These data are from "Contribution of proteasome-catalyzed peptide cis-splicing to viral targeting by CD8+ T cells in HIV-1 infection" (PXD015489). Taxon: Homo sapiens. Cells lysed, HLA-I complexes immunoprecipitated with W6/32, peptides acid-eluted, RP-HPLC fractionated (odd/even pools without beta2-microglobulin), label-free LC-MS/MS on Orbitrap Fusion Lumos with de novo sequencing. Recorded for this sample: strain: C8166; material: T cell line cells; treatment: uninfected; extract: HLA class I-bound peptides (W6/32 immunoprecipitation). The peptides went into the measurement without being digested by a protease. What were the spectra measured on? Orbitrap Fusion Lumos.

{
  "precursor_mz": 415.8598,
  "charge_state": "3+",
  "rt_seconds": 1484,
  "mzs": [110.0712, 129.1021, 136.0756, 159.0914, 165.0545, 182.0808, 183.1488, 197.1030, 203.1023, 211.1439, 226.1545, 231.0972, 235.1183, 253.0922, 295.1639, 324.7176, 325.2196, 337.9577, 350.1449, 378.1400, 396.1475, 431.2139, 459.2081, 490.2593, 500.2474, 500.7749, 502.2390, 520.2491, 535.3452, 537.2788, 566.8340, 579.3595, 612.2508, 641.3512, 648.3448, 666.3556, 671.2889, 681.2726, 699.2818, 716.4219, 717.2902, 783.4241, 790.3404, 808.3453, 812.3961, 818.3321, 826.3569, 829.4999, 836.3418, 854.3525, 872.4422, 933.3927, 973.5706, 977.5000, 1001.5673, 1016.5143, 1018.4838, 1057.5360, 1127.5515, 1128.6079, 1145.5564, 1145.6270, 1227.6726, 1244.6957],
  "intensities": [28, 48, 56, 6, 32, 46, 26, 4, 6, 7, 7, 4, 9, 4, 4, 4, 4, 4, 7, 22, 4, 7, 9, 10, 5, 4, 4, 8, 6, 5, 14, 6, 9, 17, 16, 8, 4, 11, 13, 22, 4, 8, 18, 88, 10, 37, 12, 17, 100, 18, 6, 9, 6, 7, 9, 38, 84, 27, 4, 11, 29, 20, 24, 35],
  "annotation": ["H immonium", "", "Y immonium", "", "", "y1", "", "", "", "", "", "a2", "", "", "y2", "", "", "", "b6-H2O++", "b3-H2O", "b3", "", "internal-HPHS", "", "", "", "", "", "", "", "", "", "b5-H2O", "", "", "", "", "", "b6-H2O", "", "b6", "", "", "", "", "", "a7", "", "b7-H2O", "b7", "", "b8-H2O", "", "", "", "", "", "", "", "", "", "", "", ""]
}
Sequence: EEHPHSHPLY, probability 99%
Modifications: none
Error: +0.1 ppm
Bonds covered: 5 of 9
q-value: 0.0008
Protein match: Forkhead box protein P1 (FOXP1, Q9H334)
Organism: Homo sapiens
Observed mass: 1244.558 Da
Stretches of unproven order: E1-H3, P4-S6